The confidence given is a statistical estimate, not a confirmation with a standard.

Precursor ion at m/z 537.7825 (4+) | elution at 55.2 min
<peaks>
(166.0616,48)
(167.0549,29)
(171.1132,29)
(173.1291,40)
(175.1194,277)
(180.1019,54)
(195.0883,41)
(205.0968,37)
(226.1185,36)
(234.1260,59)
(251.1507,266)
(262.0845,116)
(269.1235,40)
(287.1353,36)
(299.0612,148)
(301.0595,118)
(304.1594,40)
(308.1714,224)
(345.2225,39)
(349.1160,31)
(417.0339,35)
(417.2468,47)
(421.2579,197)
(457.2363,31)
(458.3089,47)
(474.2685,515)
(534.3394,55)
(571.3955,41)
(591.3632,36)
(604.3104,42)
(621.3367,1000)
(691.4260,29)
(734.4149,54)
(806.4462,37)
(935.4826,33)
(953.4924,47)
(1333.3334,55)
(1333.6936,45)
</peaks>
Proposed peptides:
1. LHGLIGTNM[Oxidation]IM[Oxidation]NSIFGLER (99%)
Chemical formula: C93H154N26O28S2 | Precursor mass error: +6.6 ppm | Intensity explained: 79% | Source protein: Cyclic di-AMP receptor B (darB, O31698) | Position in protein: 57-75
Matched peaks:
- 171.11: int GL
- 175.12: y1
- 195.09: int HG
- 205.10: int FG
- 251.15: b2
- 262.08: int NM[Oxidation]
- 287.14: y2-NH3
- 304.16: y2
- 308.17: b3
- 349.12: int M[Oxidation]NS
- 417.25: y3
- 421.26: b4
- 457.24: y4-NH3
- 474.27: y4
- 534.34: b5
- 591.36: b6
- 604.31: y5-NH3
- 621.34: y5
- 734.41: y6
- 806.45: b8
- 935.48: y8
- 953.49: b9

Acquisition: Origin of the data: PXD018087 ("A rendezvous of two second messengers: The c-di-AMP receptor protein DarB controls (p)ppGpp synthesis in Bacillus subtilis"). Sample source (organism): Bacillus subtilis subsp. subtilis str. 168. The sample: strain: 168; material: affinity pull-down eluate; extract: SDS-PAGE gel band, in-gel trypsin digest. Proteolysis was carried out with trypsin. Fragmentation mode: HCD.